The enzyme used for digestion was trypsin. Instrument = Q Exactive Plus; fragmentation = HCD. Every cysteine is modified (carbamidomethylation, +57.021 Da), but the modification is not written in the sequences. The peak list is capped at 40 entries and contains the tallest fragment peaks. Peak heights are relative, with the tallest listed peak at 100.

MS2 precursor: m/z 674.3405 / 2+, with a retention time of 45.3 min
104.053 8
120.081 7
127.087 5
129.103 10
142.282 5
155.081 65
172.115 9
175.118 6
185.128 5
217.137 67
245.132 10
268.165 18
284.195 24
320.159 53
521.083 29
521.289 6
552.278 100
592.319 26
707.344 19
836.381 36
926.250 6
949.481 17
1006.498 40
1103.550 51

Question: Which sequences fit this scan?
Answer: MIPGLEDAQFAR
Estimated confidence: 0.99
Next best: none

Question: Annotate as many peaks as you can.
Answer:
104.053,imm. M
120.081,imm. F
127.087,PG-CO internal
155.081,PG internal
175.118,y1
217.137,a2
245.132,b2
268.165,IPG internal
521.289,y4
552.278,y10^2+
592.319,y5
707.344,y6
836.381,y7
949.481,y8
1006.498,y9
1103.550,y10

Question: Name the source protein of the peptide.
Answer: Methylenetetrahydrofolate--tRNA-(uracil-5-)-methyltransferase TrmFO (trmFO, Q9A566), residues 319 to 330.

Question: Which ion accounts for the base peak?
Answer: What appears at m/z 552.278 is y10^2+, namely the last 10 residues (PGLEDAQFAR), charge 2+.